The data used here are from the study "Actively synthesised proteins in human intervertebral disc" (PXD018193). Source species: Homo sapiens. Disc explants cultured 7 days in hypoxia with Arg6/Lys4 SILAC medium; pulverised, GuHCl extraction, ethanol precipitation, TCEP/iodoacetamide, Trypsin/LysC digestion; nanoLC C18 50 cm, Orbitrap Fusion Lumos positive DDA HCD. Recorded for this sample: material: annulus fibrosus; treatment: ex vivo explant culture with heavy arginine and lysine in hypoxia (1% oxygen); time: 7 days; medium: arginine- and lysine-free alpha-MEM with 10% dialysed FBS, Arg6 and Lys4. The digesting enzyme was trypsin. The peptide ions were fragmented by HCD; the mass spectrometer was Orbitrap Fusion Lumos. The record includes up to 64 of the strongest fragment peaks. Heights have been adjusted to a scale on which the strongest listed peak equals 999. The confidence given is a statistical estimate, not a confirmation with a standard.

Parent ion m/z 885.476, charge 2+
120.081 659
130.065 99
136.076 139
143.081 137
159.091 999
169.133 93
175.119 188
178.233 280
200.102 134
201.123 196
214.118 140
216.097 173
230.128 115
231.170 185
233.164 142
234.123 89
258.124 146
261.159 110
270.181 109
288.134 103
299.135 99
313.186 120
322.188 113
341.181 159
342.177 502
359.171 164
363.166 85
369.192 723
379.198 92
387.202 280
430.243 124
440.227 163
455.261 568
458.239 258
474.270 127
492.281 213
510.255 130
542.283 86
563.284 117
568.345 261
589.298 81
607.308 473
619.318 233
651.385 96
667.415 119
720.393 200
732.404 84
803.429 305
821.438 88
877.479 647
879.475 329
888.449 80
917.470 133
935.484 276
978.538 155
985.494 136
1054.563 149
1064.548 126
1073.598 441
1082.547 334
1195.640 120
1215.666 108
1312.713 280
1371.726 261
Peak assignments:
120.08 immonium F
159.09 immonium W
201.12 b2
231.17 y2
359.17 int TWA
363.17 int TNF
369.19 b3-H2O
379.20 int PPPS
387.20 b3
430.24 a4
440.23 b4-H2O
458.24 b4
474.27 y4-H2O
492.28 y4
510.26 int PPSID
607.31 int PPPSID
803.43 y7-H2O
821.44 y7
1064.55 b10
1215.67 y11
1312.71 y12
Best candidate: VTWAPPPSIDLTNFLV
How sure: 0.99
Modifications: none
Elemental formula: C85H128N18O23
Calculated monoisotopic mass: 1768.9400 Da
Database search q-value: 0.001